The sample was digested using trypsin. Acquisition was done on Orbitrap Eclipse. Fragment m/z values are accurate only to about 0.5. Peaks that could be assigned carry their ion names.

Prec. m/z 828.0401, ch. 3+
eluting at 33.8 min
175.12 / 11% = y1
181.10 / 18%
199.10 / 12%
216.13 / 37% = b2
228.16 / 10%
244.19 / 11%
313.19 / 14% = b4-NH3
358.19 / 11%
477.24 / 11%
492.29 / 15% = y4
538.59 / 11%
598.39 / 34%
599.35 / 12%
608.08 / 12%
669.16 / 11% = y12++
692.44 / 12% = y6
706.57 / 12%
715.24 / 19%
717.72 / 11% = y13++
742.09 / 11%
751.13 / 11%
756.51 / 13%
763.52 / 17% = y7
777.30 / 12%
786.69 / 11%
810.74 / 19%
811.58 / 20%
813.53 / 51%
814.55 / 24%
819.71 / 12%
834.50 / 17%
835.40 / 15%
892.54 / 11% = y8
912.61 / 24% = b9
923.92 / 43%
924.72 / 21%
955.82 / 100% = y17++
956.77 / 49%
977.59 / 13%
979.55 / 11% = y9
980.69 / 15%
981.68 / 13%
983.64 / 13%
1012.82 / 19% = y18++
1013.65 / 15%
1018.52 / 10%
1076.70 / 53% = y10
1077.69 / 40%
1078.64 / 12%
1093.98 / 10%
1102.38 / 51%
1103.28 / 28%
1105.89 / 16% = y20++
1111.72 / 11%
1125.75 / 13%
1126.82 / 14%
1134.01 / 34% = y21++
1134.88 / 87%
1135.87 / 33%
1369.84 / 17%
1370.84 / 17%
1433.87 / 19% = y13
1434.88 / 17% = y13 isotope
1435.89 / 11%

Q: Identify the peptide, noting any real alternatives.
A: SQGGENPQNHPIM(+15.99)PSEAAEYGPR
Conf.: 0.99

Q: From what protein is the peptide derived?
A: Uncharacterized protein (TGME49_235380, S8EZW4), residues 122 to 144.